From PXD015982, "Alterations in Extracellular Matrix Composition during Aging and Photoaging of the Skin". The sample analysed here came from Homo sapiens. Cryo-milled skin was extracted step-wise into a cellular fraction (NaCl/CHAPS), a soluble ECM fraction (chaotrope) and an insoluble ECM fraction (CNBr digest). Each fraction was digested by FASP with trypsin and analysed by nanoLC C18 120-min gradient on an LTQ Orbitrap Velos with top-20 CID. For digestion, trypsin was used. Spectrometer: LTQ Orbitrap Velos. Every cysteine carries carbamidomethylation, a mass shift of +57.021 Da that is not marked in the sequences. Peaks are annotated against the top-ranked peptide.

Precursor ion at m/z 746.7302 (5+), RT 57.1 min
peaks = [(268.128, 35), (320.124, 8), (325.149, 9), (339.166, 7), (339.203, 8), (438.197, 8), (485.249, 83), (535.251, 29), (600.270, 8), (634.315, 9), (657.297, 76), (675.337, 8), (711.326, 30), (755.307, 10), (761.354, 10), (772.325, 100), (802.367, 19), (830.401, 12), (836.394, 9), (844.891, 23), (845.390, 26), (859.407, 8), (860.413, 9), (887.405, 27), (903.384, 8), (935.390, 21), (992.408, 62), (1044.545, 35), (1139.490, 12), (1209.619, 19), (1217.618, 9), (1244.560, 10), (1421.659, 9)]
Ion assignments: 772.33 y6, 485.25 y3, 657.30 y5, 992.41 y8, 268.13 GPP[Oxidation] internal, 711.33 b16++, 535.25 PP[Oxidation]GPP[Oxidation]G internal, 887.41 b10, 845.39 b19++ 13C, 844.89 b19++, 935.39 y7, 830.40 b9, 1139.49 y9, 755.31 y6-NH3, 836.39 b19-NH3++, 325.15 GPP[Oxidation]G internal, 1421.66 b16, 320.12 DFG internal, 600.27 y4, 438.20 P[Oxidation]GPP[Oxidation]G internal, 339.17 AGPP[Oxidation] internal
Leading candidate: GPQGHQGPAGPP[Oxidation]GPP[Oxidation]GP[Oxidation]PGP[Oxidation]PGVSGGGYDFGYDGDFYR (10%) / GPQGHQGPAGP[Oxidation]P[Oxidation]GPPGPP[Oxidation]GP[Oxidation]PGVSGGGYDFGYDGDFYR (10%) / GPQGHQGPAGP[Oxidation]P[Oxidation]GPPGP[Oxidation]PGPP[Oxidation]GVSGGGYDFGYDGDFYR (10%) / something else (70%)
Measured neutral mass: 3728.615 Da